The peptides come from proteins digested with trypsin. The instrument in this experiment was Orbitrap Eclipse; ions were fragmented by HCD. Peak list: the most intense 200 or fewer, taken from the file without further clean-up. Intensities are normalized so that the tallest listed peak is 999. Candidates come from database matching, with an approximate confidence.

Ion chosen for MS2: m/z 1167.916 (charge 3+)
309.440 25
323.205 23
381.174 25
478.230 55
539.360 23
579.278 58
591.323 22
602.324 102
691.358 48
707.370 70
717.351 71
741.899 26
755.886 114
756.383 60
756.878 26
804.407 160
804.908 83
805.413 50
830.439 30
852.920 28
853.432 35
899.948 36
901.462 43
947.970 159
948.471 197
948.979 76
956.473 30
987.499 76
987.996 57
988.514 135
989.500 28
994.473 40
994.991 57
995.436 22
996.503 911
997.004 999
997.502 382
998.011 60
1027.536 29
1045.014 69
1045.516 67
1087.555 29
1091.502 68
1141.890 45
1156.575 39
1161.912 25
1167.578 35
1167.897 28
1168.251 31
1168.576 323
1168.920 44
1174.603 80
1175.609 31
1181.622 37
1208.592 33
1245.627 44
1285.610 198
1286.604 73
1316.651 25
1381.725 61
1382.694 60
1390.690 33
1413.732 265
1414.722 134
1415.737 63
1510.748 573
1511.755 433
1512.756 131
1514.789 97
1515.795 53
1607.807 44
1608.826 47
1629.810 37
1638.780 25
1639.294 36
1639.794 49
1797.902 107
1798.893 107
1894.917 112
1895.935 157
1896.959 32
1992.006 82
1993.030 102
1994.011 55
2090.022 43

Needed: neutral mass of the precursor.
3500.726 Da, obtained as 3 × (m/z − 1.00728).

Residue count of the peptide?
Peptide length = 35 residues.

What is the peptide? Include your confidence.
PKPPPPPAQEAAAEEPPPADTPAASVSALDLGEQR - confident, 99%

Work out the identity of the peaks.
{"323.205": "b3", "381.174": "int(PPAD)", "478.230": "int(PPPAD)", "579.278": "int(PPPADT)", "591.323": "b12++", "602.324": "y5", "691.358": "b14++", "707.370": "y14++", "717.351": "y6", "755.886": "b15++", "756.383": "b15++ M+1", "756.878": "b15++ M+2", "804.407": "b16++", "804.908": "b16++ M+1", "805.413": "b16++ M+2", "830.439": "y7", "852.920": "b17++", "901.462": "y8", "947.970": "y19++", "948.471": "y19++ M+1", "948.979": "y19++ M+2", "987.499": "y20-H2O++", "987.996": "y20-H2O++ M+1", "988.514": "y9", "994.473": "b20++", "996.503": "y20++", "997.004": "y20++ M+1", "997.502": "y20++ M+2", "998.011": "y20++ M+3", "1045.014": "b21++", "1045.516": "b21++ M+1", "1087.555": "y10", "1156.575": "y11-H2O", "1161.912": "precursor-H2O+++", "1174.603": "y11", "1175.609": "y11 M+1", "1181.622": "b12", "1245.627": "y12", "1316.651": "y13", "1381.725": "b14", "1413.732": "y14", "1510.748": "b15", "1511.755": "b15 M+1", "1512.756": "b15 M+2", "1514.789": "y15", "1515.795": "y15 M+1", "1607.807": "b16", "1629.810": "y16", "1638.780": "y33++", "1639.294": "y33++ M+1", "1639.794": "y33++ M+2", "1797.902": "y18", "1798.893": "y18 M+1", "1894.917": "y19", "1895.935": "y19 M+1", "1992.006": "y20"}

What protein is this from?
Centromere protein V (Cenpv, A0A8C2M1X8), residues 57 to 91.

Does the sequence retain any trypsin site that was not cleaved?
No site was missed.

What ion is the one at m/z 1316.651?
m/z 1316.651: y13, the last 13 residues (AASVSALDLGEQR), charge 1+.